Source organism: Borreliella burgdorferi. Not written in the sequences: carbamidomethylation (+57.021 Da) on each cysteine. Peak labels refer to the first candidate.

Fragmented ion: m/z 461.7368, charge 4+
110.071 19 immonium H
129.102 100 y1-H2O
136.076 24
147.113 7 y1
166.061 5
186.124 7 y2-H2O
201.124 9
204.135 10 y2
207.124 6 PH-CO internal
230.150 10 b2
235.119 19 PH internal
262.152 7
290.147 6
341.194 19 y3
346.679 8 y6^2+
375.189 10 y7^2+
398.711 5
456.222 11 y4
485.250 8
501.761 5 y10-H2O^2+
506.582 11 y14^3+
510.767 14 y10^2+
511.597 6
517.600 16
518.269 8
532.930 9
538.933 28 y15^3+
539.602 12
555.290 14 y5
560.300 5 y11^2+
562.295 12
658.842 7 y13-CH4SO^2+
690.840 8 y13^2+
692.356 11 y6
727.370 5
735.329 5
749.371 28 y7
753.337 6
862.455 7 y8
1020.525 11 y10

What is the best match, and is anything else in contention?
TKPHM(+15.99)NVGTIGHVDHGK, probability 99%